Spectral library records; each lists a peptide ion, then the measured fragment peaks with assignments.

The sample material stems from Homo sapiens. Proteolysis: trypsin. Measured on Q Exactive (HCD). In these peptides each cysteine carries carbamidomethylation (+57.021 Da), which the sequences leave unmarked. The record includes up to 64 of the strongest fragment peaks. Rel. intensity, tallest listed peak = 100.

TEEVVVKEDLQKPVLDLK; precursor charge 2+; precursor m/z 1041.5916
<pre>
115.73   9
115.78   11
129.10   31 "y1-H2O"
147.11   17 "y1"
201.12   9 "int EV-CO"
203.10   11 "a2"
229.12   9 "int EV"
231.10   41 "b2"
260.20   37 "y2"
272.17   12
328.19   9 "int EVV"
360.14   83 "b3"
375.22   24 "y3"
425.24   24 "int PVLD"
431.21   18 "a4"
441.20   12 "b4-H2O"
459.21   100 "b4"
488.31   24 "y4"
530.28   16 "a5"
540.27   21 "b5-H2O"
558.28   72 "b5"
614.31   8
639.33   11 "b6-H2O"
640.41   11
657.34   21 "b6"
666.42   11 "y6-H2O"
684.43   98 "y6"
713.92   10
742.41   11
762.95   17 "y13²⁺"
812.52   24 "y7"
812.99   15
813.53   8
841.48   10
862.02   12 "y15²⁺"
911.99   31 "b16²⁺"
914.48   19 "b8"
926.54   12 "y16²⁺"
929.42   12
934.41   16
940.58   11 "y8"
961.47   28
962.48   40
999.52   9
1010.56   22
1020.51   14
1020.85   13
1029.51   22 "b9"
1032.58   17 "prec-H2O²⁺"
1033.08   28 "prec-NH3²⁺"
1053.67   22 "y9"
1081.60   22
1142.59   14 "b10"
1166.63   12
1168.69   28 "y10"
1265.70   14
1270.65   19 "b11"
1279.73   14 "y11-H2O"
1297.73   58 "y11"
1398.75   31 "b12"
1425.83   67 "y12"
1524.90   45 "y13"
1594.87   9 "b14"
1623.97   19 "y14"
</pre>
Conf.: secure, 99%

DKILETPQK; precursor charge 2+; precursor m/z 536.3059
<pre>
101.07   4 "immonium Q"
110.07   4
112.09   3
115.09   5
129.10   95 "y1-H2O"
130.09   8 "y1-NH3"
136.08   4
147.11   14 "y1"
175.12   15
184.11   8
197.16   3
198.12   9
199.11   3 "int TP"
199.18   3 "int IL-CO"
209.09   25
226.12   79 "b2-H2O"
227.10   8 "b2-NH3"
227.18   3 "int IL"
241.15   3
244.13   50 "b2"
245.12   3
257.16   3 "y2-H2O"
258.14   8 "y2-NH3"
270.18   9
275.17   4 "y2"
311.21   3
321.19   3
322.17   3
329.22   8 "a3"
337.19   5
339.20   21 "b3-H2O"
340.18   5 "b3-NH3"
354.21   5 "y3-H2O"
355.20   3 "y3-NH3"
357.21   33 "b3"
372.22   79 "y3"
383.26   3
429.25   3
442.30   3 "a4"
455.26   7 "y4-H2O"
470.30   6 "b4"
473.27   37 "y4"
478.79   8 "y8²⁺"
494.75   3
526.82   4
527.31   29
550.30   3
584.30   9 "y5-H2O"
597.34   4
599.34   4 "b5"
602.31   22 "y5"
679.38   3
682.37   5 "b6-H2O"
696.41   5
697.38   8 "y6-H2O"
700.39   7 "b6"
715.40   100 "y6"
801.46   3
809.50   5
810.47   5 "y7-H2O"
828.48   78 "y7"
868.53   3
896.53   4
914.54   5
</pre>
Conf.: secure, 99%

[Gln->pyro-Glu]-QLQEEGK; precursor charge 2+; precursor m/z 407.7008
<pre>
101.07   8 "immonium Q"
101.11   4 "immonium K"
102.06   19 "immonium E"
110.07   23
112.09   5
120.08   8
129.07   5
129.10   87 "y1-H2O"
130.09   35 "y1-NH3"
136.08   5
147.11   39 "y1"
155.08   11
157.13   7
158.09   6
167.08   5
173.09   3
173.13   3
175.12   21
183.08   6
186.12   13 "y2-H2O"
187.11   8 "y2-NH3"
196.14   100
197.10   6
197.13   4 "a2"
204.13   50 "y2"
224.14   62
225.10   3
233.16   4
240.13   3
241.08   5
258.14   7
260.15   4
294.18   6
315.17   14 "y3-H2O"
325.19   3 "a3"
333.18   9 "y3"
353.18   36 "b3"
371.20   5
387.20   4
389.21   52
398.70   6 "prec-H2O²⁺"
398.74   7
418.24   4
422.21   6
432.22   4
454.23   10 "a4"
460.24   3
461.24   4
482.22   49 "b4"
499.30   4
504.78   4
517.31   7
552.24   4
553.31   4
573.25   9 "y5-NH3"
582.33   3
583.27   12 "a5"
591.26   20
600.34   6
611.27   34 "b5"
650.28   4 "b6-H2O"
668.29   21 "b6"
685.32   4
686.30   16
</pre>
Conf.: probable, 85%

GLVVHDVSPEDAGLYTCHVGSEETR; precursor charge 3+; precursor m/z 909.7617
<pre>
110.07   48 "immonium H"
129.10   14
136.08   23 "immonium Y"
143.12   8 "a2"
171.11   20 "b2"
175.12   16 "y1"
209.14   7 "int VH-CO"
225.16   15
237.13   14 "int VH"
253.09   22 "int HD"
270.18   75 "b3"
276.17   38 "y2"
342.13   10 "int PED"
352.16   22 "int VHD"
369.25   10 "b4"
405.21   9 "y3"
439.19   12 "int HDVS"
451.23   12 "int VVHD"
457.72   16 "y8²⁺"
478.31   17 "a5"
506.31   23 "b5"
537.73   7 "y9²⁺"
588.26   17 "y10²⁺"
621.28   11 "y5"
621.33   31 "b6"
638.81   18 "b13²⁺"
669.79   21 "y11²⁺"
678.30   100 "y6"
692.41   8 "a7"
720.40   27 "b7"
726.33   8 "y12²⁺"
754.85   8 "y13²⁺"
777.37   49 "y7"
780.31   8
787.01   40
789.42   8 "b8-H2O"
790.36   26 "y14²⁺"
807.43   33 "b8"
820.03   9 "y22³⁺"
820.37   16 "y22³⁺ 13C"
824.35   7
825.35   9
847.87   13 "y15²⁺"
853.06   8 "y23³⁺"
877.14   20
914.43   39 "y8"
960.92   59 "y17²⁺"
1004.44   46 "y18²⁺"
1053.97   29 "y19²⁺"
1074.46   39 "y9"
1102.97   9 "y20-NH3²⁺"
1111.48   42 "y20²⁺"
1148.56   13 "b11"
1171.50   7 "y21-NH3²⁺"
1175.51   60 "y10"
1180.01   53 "y21²⁺"
1219.58   7 "b12"
1229.54   7 "y22²⁺"
1276.61   29 "b13"
1338.57   43 "y11"
1389.70   17 "b14"
1508.68   18 "y13"
1579.72   12 "y14"
1921.84   8
</pre>
Conf.: secure, 99%

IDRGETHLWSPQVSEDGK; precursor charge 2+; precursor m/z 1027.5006
<pre>
110.07   23 "immonium H"
120.08   14
129.10   17 "y1-H2O"
204.13   18 "y2"
258.14   14
319.16   17 "y3"
376.22   25
535.23   47 "y5"
539.28   21
634.30   16 "y6"
656.29   11 "int PQVSED"
676.34   15
710.85   13 "b12²⁺"
790.38   18
809.39   24 "b7"
859.41   67 "y8"
861.39   17
894.49   11
899.92   12
913.44   18 "y16²⁺"
922.48   37 "b8"
925.93   29 "b16²⁺"
931.91   10
935.43   12
943.43   11
946.44   46 "y9"
960.46   27
964.45   14
964.79   32
965.13   31
965.45   25
970.46   51
970.80   100
971.13   68
973.45   16
986.12   25
986.45   29
986.79   20
991.80   54
992.13   88
992.46   83
996.45   18
1018.50   26 "prec-H2O²⁺"
1018.99   43 "prec-H2O²⁺ 13C"
1080.55   14 "a9"
1108.55   59 "b9"
1111.56   21
1132.52   22 "y10"
1150.02   13
1166.57   14
1167.58   16 "a10"
1177.57   28 "b10-H2O"
1194.56   31
1195.58   54 "b10"
1211.59   11
1240.60   12
1245.61   15 "y11"
1377.66   15
1396.69   16
1420.69   10 "b12"
1421.69   14 "b12 13C"
1491.77   15 "a13"
1519.76   14 "b13"
1520.76   15 "b13 13C"
</pre>
Conf.: secure, 99%